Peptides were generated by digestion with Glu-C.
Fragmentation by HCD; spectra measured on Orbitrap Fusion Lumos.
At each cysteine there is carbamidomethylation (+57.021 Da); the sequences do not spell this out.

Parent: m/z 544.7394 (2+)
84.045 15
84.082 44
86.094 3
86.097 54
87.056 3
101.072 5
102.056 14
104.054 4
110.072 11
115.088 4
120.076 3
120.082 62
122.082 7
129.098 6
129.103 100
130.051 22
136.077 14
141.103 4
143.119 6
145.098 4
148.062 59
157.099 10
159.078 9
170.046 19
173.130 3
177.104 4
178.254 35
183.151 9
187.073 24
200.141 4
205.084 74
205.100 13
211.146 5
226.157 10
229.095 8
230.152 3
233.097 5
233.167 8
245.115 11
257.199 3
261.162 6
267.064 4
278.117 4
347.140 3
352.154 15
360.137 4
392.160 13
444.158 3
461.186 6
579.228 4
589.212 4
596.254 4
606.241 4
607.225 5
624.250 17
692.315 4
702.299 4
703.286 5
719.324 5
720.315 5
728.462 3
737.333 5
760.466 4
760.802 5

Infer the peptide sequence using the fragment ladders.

A neutral mass of 1087.464 Da follows from the precursor at m/z 544.7394 with charge 2+.

y ions, from the C-terminus, starting at water plus a proton (19.018):
y1 148.062: +129.044 = E
y2 205.084: +57.022 = G
y3 352.154: +147.070 = F
MH+ minus the last y ion: 736.32 = a stretch of undetermined residues

b series (read from the N-terminus; start 1.007, a proton):
b2 233.097: +232.090 = a gap that fits M + T (order open)
b3 347.140: +114.043 = N
b4 461.186: +114.046 = N
b5 624.250: +163.064 = Y
b6 737.333: +113.083 = L/I
Remainder from the last b ion to MH+ minus water: 333.13 = a gap that fits F + W, or M(+15.99) + W (order open)

So far the sequence reads [gap 232.090]NNYLFGE, with masses in place of the unread parts. Mass does not tell L from I, so L stands for either.

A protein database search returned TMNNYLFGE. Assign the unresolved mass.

- TM: calculated 232.088, observed 232.090
Calculated mass 1087.464 Da; observed 1087.464 Da.

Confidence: 0.99
Marked peaks:
84.045: imm E-18
86.097: imm L/I
87.056: imm N
102.056: imm E
104.054: imm M
120.082: imm F
130.051: y1-18
136.077: imm Y
148.062: y1
187.073: y2-18
205.084: y2
205.100: a2
229.095: int. NN
233.097: b2
233.167: int. LF-28
261.162: int. LF
278.117: int. NY
347.140: b3
352.154: y3
360.137: int. MNN
392.160: int. NNY
444.158: b4-17
461.186: b4
596.254: a5
606.241: b5-18
607.225: b5-17
624.250: b5
719.324: b6-18
720.315: b6-17
737.333: b6